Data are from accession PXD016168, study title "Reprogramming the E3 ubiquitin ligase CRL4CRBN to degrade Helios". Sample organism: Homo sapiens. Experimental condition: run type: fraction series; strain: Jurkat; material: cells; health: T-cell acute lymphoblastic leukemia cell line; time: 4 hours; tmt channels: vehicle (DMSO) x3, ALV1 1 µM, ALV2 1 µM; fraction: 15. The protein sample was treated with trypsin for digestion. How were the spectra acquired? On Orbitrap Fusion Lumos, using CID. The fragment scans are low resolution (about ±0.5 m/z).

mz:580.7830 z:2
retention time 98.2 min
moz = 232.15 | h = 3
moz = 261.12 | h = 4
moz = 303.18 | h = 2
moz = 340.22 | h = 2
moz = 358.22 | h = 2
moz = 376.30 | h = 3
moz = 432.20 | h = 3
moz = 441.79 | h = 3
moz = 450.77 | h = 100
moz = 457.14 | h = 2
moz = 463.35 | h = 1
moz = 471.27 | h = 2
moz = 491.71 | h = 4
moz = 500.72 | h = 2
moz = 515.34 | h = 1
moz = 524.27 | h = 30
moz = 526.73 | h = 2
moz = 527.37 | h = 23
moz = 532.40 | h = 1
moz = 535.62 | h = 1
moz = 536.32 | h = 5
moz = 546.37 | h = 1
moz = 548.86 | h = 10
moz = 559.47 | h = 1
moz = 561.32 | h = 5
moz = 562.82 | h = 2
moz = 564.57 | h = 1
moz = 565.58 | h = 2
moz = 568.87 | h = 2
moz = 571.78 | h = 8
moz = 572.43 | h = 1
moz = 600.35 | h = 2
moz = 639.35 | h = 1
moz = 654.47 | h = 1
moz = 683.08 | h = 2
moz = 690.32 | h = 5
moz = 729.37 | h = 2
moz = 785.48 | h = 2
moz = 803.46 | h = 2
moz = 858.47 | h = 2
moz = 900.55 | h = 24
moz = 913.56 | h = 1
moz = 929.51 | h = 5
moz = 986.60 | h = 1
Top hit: (ac)-AFPLEEEAGR - 99%
PTMs: acetylation on the N-terminus
Calculated monoisotopic mass: 1159.5510 Da
Precursor error: +0.4 ppm
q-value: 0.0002
From protein: Isoform 3 of Cytoplasmic polyadenylation element-binding protein 1 (CPEB1, Q9BZB8-3)
Assigned peaks:
232.15 → y2
261.12 → b2
358.22 → b3
432.20 → y4
441.79 → y8-H2O++
450.77 → y8++
524.27 → y9++
561.32 → y5
571.78 → parent-H2O++
600.35 → b5
690.32 → y6
803.46 → y7
858.47 → b7
900.55 → y8
929.51 → b8